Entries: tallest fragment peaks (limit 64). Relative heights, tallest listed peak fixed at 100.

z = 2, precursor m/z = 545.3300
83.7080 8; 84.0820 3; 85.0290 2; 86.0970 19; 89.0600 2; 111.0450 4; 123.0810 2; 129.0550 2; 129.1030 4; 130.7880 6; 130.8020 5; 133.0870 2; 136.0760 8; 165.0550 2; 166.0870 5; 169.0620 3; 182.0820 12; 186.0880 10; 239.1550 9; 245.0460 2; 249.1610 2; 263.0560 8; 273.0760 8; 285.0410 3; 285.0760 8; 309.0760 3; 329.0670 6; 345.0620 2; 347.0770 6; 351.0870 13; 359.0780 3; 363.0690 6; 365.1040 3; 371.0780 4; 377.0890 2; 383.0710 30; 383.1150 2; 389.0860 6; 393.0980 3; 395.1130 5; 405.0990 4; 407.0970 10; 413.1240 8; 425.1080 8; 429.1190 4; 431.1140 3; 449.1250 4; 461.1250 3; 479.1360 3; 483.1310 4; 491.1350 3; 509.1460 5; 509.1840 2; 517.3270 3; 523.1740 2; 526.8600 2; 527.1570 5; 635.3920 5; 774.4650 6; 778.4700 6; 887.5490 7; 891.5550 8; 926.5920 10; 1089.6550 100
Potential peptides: {"GQIRLRALY": "fairly high"}
Modified residues: none
Chemical formula: C49H84N16O12
Monoisotopic mass: 1088.6455 Da
Error: -0.0 ppm
Bonds covered: 3 of 8
Species: Homo sapiens
Residues whose order the peaks leave open: G1-Q2, I3-R4, L5-L8
Fragment ions:
86.0970 → imm. L/I
136.0760 → imm. Y
169.0620 → b2-NH3
182.0820 → y1
186.0880 → b2
635.3920 → y5
774.4650 → y6-NH3
778.4700 → b7-NH3
887.5490 → y7-NH3
891.5550 → b8-NH3
1089.6550 → precursor

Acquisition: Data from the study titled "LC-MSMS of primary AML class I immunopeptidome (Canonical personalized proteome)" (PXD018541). Sample: Homo sapiens. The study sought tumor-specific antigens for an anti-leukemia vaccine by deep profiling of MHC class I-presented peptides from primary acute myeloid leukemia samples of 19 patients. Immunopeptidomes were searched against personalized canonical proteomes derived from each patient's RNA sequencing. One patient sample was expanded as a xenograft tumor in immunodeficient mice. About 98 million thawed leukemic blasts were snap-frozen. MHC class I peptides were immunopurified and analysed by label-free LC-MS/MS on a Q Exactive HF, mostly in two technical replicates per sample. Sample conditions: material: leukemic blasts; clinical group: acute myeloid leukemia; extract: MHC class I peptides. Data were acquired on peptides that had not been treated with a protease. Acquired on Q Exactive HF.